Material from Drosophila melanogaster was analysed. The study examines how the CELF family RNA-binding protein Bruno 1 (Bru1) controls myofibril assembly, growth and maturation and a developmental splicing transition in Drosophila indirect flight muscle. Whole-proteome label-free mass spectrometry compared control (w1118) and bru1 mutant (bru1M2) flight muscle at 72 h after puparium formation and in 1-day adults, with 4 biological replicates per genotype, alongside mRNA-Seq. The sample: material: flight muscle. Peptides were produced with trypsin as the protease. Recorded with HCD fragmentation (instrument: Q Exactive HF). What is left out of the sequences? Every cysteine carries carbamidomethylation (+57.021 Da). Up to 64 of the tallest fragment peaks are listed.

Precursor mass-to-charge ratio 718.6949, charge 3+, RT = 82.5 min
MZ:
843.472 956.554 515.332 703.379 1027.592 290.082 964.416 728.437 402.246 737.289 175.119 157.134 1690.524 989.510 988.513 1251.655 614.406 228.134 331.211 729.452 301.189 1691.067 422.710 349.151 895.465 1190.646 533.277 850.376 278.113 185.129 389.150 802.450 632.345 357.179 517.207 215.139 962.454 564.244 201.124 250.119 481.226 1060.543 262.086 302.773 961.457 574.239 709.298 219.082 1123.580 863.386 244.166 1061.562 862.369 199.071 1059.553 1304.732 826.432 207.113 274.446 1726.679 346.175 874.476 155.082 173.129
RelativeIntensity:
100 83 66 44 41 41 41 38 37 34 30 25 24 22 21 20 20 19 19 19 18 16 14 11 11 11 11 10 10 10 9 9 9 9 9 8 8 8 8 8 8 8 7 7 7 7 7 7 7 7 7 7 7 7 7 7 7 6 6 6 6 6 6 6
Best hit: CEVQGYINYAIDNVLAGVR (99%)
Mods: only the fixed ones | Cleavages seen: 16 of 18 | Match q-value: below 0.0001 | Neutral mass: 2153.063 Da | Residues whose order the peaks leave open: C1-E2, G17-V18
Peak assignments: 157.134 internal-AI-28 | 175.119 y1 | 185.129 internal-AI | 228.134 internal-VQ | 250.119 internal-NY-28 | 262.086 a2 | 278.113 internal-NY | 290.082 b2 | 331.211 y3 | 349.151 internal-QGY | 357.179 internal-EVQ | 389.150 b3 | 402.246 y4 | 515.332 y5 | 517.207 b4 | 574.239 b5 | 614.406 y6 | 709.298 a6 | 728.437 y7 | 737.289 b6 | 826.432 y8-17 | 843.472 y8 | 850.376 b7 | 874.476 y16-18^2 | 956.554 y9 | 964.416 b8 | 988.513 y18-18^2 | 1027.592 y10 | 1190.646 y11